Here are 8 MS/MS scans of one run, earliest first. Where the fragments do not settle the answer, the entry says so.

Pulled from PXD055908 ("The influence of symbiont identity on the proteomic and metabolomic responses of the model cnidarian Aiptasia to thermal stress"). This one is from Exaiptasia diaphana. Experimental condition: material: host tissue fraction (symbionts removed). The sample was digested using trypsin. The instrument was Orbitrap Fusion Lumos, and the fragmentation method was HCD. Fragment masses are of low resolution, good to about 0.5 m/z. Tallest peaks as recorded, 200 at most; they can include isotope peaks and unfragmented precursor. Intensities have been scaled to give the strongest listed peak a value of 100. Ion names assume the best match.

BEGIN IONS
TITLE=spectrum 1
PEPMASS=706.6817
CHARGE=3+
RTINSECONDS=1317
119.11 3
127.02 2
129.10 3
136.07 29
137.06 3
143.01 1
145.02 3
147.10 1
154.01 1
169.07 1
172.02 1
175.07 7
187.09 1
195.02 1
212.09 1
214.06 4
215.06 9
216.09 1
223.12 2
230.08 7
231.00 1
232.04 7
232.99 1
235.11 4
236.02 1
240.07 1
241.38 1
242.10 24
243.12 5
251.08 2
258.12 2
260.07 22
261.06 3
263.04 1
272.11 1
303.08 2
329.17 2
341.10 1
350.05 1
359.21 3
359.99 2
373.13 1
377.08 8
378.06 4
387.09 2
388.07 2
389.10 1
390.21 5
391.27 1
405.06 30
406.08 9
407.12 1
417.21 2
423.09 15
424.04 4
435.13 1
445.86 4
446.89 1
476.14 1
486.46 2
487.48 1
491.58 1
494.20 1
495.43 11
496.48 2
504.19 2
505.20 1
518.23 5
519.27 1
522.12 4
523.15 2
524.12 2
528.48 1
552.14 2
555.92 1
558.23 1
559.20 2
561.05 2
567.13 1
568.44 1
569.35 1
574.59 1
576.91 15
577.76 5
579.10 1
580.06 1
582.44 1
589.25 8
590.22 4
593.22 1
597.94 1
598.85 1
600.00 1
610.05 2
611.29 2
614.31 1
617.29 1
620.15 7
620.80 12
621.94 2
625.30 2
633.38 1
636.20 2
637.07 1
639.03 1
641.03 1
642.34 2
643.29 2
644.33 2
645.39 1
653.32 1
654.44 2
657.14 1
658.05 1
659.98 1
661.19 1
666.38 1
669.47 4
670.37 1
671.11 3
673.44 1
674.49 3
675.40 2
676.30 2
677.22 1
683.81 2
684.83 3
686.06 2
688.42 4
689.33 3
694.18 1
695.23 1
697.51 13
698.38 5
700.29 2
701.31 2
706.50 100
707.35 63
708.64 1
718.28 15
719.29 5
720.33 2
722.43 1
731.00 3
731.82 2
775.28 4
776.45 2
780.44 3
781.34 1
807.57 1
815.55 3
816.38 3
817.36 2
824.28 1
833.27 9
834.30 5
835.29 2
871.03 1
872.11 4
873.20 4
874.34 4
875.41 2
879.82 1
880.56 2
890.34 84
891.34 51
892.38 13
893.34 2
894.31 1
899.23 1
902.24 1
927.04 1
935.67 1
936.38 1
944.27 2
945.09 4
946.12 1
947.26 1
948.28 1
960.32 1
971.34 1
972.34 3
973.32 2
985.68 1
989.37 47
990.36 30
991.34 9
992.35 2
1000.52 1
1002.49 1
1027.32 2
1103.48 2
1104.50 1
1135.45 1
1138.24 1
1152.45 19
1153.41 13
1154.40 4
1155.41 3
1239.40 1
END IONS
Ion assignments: y1 (175.07), b2 (230.08), y2 (303.08), b3 (359.21), y4 (559.20), y5 (688.42), y12(2+) (731.00), y6 (775.28), y6+i (776.45), y7 (874.34), y7+i (875.41), y9 (1103.48), y9+i (1104.50)
Best hit: TQEQAVNQDTQVSEQQKR picked at isotope +1 (fairly confident, 85%)
PTMs: none; Share of listed intensity explained: 4%; Bond coverage: 10 of 17; Source protein: 2-hydroxyacyl-CoA lyase 2 (A0A913YLA1); Precursor neutral mass: 2117.023 Da (M+1 peak); Stretches of unproven order: T1-Q2, Q4-V6, N7-D9, T10-Q11

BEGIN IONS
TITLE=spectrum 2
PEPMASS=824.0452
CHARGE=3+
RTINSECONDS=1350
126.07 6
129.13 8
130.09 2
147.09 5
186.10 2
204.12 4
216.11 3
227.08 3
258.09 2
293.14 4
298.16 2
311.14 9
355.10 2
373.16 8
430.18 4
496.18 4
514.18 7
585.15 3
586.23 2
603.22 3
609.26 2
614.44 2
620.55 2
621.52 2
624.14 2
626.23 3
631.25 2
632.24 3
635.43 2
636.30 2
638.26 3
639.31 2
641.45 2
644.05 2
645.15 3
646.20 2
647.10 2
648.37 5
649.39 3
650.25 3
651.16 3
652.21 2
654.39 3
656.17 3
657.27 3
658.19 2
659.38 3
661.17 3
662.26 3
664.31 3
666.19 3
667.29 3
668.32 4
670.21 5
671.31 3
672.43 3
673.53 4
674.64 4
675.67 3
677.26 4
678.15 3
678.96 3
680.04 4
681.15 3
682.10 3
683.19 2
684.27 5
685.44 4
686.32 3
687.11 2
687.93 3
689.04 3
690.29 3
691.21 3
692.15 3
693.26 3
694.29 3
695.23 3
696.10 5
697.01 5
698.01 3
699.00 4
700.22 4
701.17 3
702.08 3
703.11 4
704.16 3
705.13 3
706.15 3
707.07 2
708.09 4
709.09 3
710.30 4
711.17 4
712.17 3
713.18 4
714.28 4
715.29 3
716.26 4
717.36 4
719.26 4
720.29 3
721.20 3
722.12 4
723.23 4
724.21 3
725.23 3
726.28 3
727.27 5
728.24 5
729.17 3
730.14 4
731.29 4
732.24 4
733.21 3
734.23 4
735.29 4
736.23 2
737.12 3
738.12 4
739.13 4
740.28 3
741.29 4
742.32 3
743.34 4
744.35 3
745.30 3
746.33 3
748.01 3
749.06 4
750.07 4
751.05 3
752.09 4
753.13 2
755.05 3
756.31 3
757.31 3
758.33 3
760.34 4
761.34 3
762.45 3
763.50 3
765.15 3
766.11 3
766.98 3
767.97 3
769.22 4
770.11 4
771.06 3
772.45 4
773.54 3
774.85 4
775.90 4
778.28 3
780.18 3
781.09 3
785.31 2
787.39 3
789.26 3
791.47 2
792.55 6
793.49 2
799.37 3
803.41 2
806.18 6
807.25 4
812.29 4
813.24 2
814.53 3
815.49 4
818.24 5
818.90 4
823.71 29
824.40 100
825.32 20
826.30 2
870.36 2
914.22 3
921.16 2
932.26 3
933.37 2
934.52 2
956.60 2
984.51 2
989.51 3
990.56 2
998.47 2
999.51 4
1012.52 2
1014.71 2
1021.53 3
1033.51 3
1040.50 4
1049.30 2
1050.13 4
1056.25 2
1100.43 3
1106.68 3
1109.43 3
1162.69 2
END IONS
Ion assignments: nothing assigned
Best hit: unassigned
Precursor neutral mass: 2469.114 Da

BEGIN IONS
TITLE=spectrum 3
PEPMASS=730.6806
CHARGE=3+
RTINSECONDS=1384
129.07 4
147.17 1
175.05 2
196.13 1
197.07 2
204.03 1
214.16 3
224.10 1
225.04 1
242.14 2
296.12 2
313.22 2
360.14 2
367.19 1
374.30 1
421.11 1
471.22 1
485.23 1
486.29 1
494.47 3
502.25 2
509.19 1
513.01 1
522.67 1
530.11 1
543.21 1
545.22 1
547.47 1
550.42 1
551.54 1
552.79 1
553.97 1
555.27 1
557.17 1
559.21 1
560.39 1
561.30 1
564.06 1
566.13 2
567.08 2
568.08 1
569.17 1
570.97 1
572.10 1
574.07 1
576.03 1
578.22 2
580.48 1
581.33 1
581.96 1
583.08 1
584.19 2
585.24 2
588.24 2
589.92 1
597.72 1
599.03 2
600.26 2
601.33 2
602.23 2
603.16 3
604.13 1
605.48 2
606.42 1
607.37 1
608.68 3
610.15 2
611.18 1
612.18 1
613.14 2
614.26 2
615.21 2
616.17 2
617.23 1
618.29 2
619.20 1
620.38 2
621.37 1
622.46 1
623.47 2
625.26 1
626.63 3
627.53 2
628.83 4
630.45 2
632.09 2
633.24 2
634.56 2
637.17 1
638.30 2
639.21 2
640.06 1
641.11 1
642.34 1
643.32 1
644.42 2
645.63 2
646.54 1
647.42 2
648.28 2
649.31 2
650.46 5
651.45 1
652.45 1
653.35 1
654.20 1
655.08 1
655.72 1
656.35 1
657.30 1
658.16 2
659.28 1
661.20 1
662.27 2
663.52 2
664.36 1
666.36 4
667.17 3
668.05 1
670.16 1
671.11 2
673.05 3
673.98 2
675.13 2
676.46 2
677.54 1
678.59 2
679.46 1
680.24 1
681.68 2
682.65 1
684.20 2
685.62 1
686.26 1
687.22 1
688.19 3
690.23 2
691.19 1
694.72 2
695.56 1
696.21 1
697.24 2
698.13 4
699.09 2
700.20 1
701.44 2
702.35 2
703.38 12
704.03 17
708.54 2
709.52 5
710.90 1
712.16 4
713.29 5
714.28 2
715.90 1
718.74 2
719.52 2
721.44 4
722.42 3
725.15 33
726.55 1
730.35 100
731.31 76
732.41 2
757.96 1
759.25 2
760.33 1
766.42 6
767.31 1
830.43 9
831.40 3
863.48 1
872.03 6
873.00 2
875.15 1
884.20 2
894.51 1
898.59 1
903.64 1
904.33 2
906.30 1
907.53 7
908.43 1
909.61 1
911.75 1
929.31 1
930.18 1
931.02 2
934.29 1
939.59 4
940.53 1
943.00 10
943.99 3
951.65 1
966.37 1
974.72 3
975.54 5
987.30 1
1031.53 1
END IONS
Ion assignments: a2 (214.16), b2 (242.14), b3 (313.22), y8(2+) (494.47), y14(3+) (603.16), y10(2+) (608.68), y15(3+) (626.63), y17(3+) (688.19), y12(2+) (766.42), y13(2+) (830.43), y15(2+) (939.59)
Best hit: QLAAM(ox)KE(cam)ENDNLREDNAR (doubtful, 20%) / QLAAM(ox)KEE(cam)NDNLREDNAR (doubtful, 15%) / QLAAM(ox)KEEND(cam)NLREDNAR (doubtful, 15%) / QLAAM(ox)KEENDNLRE(cam)DNAR (doubtful, 15%)
Precursor neutral mass: 2189.020 Da

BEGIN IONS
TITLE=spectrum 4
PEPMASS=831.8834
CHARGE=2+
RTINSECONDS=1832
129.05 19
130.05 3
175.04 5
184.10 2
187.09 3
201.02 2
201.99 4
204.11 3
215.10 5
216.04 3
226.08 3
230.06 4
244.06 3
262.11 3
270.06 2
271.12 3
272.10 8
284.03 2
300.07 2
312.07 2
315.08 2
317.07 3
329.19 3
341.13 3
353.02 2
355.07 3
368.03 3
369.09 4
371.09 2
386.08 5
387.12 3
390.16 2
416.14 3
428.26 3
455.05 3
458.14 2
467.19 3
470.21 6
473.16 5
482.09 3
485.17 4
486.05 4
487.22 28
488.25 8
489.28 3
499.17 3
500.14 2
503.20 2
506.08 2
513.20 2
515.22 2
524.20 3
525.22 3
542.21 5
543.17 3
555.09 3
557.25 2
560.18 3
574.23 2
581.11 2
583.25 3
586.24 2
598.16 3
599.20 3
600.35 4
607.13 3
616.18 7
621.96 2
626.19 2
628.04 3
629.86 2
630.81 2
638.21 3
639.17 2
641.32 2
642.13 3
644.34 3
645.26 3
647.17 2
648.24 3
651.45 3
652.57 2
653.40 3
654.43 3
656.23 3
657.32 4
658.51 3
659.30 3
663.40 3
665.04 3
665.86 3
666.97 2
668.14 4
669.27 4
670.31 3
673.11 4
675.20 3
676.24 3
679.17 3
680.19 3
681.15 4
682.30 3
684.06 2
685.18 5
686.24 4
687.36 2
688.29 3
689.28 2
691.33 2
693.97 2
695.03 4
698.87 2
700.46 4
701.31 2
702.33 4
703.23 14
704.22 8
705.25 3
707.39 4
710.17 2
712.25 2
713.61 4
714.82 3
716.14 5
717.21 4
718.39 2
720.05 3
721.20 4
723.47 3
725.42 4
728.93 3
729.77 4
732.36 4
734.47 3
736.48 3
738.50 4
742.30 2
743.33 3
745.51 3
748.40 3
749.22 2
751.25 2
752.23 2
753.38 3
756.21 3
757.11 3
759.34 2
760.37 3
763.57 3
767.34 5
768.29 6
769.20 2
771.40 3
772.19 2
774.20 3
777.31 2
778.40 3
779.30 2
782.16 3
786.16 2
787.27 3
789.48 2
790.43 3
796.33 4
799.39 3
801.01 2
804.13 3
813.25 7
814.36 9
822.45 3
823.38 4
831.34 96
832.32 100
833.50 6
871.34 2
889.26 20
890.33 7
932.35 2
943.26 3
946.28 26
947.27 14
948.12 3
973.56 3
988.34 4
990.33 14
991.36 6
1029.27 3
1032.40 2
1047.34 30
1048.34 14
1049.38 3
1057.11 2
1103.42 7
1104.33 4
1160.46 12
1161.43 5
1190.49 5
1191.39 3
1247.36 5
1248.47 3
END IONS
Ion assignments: nothing assigned
Best hit: no confident match
Precursor neutral mass: 1661.752 Da

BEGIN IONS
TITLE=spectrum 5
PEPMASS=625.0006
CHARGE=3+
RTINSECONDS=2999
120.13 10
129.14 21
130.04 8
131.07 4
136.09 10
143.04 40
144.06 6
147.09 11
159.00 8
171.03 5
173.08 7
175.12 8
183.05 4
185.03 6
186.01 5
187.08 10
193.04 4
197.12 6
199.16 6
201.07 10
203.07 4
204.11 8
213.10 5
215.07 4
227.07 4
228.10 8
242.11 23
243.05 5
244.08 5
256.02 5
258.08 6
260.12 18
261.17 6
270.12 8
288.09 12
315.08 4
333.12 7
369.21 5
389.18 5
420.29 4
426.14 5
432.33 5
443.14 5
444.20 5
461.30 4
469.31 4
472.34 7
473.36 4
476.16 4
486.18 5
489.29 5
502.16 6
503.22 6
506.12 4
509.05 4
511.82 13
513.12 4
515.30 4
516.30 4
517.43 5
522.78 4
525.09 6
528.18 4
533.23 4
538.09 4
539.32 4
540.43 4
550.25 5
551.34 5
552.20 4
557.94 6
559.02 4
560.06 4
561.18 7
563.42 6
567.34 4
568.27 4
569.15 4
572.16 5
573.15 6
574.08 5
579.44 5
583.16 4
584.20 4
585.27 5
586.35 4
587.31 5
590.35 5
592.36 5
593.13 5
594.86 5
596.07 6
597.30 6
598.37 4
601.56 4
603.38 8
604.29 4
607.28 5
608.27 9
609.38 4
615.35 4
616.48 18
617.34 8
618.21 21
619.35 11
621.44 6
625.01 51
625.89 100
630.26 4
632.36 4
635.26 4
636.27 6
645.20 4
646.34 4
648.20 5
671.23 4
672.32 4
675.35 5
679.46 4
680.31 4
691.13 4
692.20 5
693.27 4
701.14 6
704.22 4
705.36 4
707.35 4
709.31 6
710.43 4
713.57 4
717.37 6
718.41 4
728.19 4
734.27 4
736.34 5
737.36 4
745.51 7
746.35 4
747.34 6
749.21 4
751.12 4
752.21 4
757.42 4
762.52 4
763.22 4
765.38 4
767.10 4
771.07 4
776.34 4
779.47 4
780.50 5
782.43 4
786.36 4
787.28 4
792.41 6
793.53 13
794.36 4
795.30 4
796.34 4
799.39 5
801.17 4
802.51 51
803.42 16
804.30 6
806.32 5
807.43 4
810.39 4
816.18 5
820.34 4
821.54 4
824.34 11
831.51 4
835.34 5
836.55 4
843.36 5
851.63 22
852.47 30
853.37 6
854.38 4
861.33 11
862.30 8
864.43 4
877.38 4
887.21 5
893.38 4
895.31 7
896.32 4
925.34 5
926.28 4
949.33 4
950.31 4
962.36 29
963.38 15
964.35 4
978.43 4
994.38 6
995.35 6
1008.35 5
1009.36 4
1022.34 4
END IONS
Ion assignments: Imm-F (120.13), y1-18 (129.14), a1 (143.04), y1 (147.09), b1 (171.03), y2 (204.11), a2 (242.11), y3 (333.12), y4 (461.30), y9(2+) (511.82), b4 (539.32), y5 (608.27), y5+i (609.38), y6 (709.31), b14(2+) (771.07), y15(2+) (802.51), y7 (824.34), y8 (925.34), y9 (1022.34)
Best hit: (cam)-IVLRPTGGPTDTFQEGK (fairly confident, 85%)
PTMs: carbamidomethylation on the N-terminus; Share of listed intensity explained: 17%; Bond coverage: 12 of 16; Source protein: PLAT domain-containing protein (A0A913XSV4); Precursor neutral mass: 1871.980 Da; Stretches of unproven order: L3-R4, P5-G8

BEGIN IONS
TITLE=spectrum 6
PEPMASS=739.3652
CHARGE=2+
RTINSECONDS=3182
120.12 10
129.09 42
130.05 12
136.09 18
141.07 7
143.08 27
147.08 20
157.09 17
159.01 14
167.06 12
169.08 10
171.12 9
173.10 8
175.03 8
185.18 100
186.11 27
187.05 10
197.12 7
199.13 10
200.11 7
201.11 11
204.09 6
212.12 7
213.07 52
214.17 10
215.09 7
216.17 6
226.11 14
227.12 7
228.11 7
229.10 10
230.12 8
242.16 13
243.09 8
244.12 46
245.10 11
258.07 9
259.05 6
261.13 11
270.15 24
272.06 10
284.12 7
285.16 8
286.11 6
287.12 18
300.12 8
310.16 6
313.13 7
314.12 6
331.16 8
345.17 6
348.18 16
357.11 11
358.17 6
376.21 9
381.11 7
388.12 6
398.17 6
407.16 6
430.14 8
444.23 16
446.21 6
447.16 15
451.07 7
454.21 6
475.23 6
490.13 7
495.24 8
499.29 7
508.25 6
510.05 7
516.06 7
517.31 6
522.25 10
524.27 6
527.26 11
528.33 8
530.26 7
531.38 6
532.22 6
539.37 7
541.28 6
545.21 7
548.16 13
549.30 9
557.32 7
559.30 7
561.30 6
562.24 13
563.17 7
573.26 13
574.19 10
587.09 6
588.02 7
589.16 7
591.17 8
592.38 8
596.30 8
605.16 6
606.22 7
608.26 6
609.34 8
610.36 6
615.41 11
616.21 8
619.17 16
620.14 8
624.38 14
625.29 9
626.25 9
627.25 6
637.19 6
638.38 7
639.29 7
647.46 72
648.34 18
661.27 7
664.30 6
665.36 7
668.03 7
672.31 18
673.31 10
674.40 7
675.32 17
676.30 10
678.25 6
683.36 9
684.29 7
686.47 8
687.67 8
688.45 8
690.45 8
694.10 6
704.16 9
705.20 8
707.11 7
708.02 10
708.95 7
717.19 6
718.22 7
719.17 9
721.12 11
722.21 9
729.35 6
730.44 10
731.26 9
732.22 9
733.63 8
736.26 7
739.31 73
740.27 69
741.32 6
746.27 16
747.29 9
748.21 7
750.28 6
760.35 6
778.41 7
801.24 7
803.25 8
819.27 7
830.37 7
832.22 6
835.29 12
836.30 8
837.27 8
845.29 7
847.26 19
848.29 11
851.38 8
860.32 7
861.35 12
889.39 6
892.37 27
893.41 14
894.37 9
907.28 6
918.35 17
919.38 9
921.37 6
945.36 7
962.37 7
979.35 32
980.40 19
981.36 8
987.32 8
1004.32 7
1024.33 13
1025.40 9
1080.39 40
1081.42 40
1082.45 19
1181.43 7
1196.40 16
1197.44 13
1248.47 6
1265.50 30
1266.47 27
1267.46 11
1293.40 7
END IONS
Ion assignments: y1-18 (129.09), Imm-Y (136.09), y1 (147.08), a2 (157.09), b2-18 (167.06), b2 (185.18), y2-17 (244.12), y2 (261.13), y3-17 (331.16), y3 (348.18), y4 (447.16), y5 (562.24), y11(2+) (647.46), y6 (675.32), parent-18(2+) (730.44), b6 (732.22), y7 (746.27), y7+i (747.29), b7 (803.25), y8 (918.35), y8+i (919.38), y10 (1196.40), y10+i (1197.44)
Best hit: LAPDYD(cam)ALDVSNK (tentative, 50%) / LAPD(cam)YDALDVSNK (doubtful, 10%) / LAPDYDALD(cam)VSNK (doubtful, 10%)
Precursor neutral mass: 1476.716 Da

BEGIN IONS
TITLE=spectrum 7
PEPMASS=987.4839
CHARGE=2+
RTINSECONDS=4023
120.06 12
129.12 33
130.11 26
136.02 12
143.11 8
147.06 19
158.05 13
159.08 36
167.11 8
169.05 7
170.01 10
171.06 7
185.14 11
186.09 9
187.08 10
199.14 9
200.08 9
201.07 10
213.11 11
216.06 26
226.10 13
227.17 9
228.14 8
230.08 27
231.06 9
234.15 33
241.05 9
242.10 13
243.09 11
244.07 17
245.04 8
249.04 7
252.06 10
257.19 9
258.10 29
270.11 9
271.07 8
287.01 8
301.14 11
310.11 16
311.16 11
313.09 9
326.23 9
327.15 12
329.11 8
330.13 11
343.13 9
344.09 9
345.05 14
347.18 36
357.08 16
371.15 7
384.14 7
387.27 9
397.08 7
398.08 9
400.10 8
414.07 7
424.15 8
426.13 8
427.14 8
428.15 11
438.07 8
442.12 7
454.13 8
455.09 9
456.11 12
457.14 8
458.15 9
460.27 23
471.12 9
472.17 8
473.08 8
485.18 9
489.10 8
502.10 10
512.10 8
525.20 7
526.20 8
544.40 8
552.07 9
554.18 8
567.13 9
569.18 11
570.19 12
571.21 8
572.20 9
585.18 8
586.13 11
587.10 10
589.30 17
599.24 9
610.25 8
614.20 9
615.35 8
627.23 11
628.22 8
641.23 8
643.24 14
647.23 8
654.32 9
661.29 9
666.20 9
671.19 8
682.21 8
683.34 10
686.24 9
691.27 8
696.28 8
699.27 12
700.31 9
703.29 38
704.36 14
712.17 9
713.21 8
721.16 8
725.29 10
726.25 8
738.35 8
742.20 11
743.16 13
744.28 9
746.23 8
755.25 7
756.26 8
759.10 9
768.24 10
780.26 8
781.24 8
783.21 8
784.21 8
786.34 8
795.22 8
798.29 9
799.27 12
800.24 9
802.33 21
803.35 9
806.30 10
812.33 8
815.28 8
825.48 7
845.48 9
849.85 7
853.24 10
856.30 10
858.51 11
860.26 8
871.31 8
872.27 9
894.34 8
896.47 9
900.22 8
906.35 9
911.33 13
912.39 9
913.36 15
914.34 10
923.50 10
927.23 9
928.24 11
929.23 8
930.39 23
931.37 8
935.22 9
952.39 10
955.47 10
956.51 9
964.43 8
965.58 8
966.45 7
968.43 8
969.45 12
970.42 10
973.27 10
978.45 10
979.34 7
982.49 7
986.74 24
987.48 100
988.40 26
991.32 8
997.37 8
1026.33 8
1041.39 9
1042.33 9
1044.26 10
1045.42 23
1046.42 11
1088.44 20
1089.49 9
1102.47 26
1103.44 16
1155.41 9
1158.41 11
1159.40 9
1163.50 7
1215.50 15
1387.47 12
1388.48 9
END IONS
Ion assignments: y1-18 (129.12), y1 (147.06), a2 (230.08), y2 (234.15), b2 (258.10), b3-18 (327.15), y3-17 (330.13), b3 (345.05), y3 (347.18), b4-18 (455.09), b4-17 (456.11), y4 (460.27), b5-18 (569.18), b5-17 (570.19), y5 (589.30), b6-17 (627.23), y6 (703.29), y6+i (704.36), b7-18 (798.29), b7-17 (799.27), y7 (802.33), y7+i (803.35), b8-18 (911.33), b8-18+i (912.39), y8 (930.39), y8+i (931.37), parent-18(2+) (978.45), b9-18 (1026.33), y9 (1045.42), y9+i (1046.42), b10-17 (1155.41), y12 (1387.47), y12+i (1388.48)
Best hit: WASQNGD(cam)IDQVNEILSK (tentative, 40%) / WASQNGDID(cam)QVNEILSK (doubtful, 35%)
Precursor neutral mass: 1972.953 Da

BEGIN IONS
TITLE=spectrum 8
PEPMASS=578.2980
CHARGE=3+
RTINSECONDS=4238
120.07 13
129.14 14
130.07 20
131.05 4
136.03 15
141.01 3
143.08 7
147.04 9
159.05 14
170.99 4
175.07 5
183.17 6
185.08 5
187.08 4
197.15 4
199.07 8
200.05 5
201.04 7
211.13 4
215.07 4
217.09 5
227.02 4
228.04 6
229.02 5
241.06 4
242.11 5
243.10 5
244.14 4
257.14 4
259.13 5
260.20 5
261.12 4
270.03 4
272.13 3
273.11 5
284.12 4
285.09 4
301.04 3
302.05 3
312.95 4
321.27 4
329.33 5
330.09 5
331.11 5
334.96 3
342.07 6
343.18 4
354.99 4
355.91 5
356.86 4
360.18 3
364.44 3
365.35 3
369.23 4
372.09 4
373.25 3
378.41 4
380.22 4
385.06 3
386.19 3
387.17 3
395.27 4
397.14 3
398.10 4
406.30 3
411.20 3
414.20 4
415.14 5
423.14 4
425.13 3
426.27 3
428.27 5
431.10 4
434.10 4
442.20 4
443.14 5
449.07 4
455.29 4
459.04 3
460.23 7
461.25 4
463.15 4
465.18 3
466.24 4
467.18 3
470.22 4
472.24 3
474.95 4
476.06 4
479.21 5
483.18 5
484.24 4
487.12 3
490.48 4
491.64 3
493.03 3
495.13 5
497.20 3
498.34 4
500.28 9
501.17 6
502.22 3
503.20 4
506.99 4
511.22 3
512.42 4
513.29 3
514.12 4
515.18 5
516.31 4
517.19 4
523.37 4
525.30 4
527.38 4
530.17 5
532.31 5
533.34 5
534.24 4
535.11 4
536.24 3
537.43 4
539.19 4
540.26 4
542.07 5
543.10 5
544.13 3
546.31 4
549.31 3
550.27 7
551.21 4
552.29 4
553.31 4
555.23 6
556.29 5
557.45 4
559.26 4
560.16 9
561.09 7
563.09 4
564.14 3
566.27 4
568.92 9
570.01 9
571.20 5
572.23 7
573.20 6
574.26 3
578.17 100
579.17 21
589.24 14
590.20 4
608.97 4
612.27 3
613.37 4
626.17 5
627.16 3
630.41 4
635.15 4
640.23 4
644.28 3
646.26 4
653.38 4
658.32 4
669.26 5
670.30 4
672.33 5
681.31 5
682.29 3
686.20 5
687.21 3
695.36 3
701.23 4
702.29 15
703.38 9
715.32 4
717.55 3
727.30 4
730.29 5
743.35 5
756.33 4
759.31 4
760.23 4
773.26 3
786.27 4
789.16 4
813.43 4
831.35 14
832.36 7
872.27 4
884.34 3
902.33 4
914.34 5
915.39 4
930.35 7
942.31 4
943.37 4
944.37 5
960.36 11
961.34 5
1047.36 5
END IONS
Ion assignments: y1 (147.04), Imm-W (159.05), y2 (260.20), b2 (273.11), y3 (331.11), b3 (386.19), y4 (460.23), b4 (500.28), y5 (589.24), y5+i (590.20), b5 (686.20), y6 (702.29), b6 (773.26), y7 (831.35), y7+i (832.36), b7 (902.33), y8 (960.36), y8+i (961.34), y9 (1047.36)
Best hit: (cam)-SKLNWSEELEEAIK (tentative, 60%) / SK(cam)LNWSEELEEAIK (doubtful, 5%)
Precursor neutral mass: 1731.872 Da